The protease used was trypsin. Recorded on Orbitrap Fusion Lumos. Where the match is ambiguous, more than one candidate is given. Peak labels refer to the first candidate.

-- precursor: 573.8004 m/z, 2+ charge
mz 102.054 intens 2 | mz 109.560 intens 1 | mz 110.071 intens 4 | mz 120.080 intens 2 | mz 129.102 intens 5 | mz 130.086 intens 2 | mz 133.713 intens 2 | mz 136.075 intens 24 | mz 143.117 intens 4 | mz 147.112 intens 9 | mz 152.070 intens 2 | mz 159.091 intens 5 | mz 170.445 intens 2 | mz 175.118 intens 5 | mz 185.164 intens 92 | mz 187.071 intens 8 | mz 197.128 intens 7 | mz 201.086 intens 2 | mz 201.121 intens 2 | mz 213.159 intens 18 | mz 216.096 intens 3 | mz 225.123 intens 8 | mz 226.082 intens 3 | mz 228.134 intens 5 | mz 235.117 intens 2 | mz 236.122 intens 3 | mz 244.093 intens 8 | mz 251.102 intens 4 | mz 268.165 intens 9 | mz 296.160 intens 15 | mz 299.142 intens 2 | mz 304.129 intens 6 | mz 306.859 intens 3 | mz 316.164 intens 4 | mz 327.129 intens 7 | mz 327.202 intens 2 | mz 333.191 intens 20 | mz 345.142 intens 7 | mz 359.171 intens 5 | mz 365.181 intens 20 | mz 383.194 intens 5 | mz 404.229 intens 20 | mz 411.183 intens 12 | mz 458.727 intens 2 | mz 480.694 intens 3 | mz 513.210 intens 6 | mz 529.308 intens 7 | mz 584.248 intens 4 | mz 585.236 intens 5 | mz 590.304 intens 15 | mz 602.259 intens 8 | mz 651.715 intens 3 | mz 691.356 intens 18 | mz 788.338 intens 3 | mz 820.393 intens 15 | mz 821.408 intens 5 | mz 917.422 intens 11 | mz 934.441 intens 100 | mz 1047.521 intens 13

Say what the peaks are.
- 147.112: y(1)
- 333.191: y(2)
- 404.229: y(3)
- 590.304: y(4)
- 691.356: y(5)
- 820.393: y(6)
- 934.441: y(7)
- 1047.521: y(8)
- 213.159: b(2)
- 327.202: b(3)
- 129.102: y(1)-H2O
- 130.086: y(1)-NH3
- 316.164: y(2)-NH3
- 917.422: y(7)-NH3
- 185.164: a(2)
- 216.096: int NE-CO
- 226.082: int NE-H2O
- 228.134: int IN
- 244.093: int NE
- 327.129: int NET-H2O
- 345.142: int NET
- 359.171: int TWA
- 102.054: imm. E
- 159.091: imm. W

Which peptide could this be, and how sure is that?
VINETWAWK
Conf.: almost certain
Alternative assignments: nothing close

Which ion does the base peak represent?
The signal at m/z 934.441 is annotated y(7): the last 7 residues (NETWAWK), charge 1+.

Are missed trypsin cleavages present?
No missed sites.

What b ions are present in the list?
b2 and b3.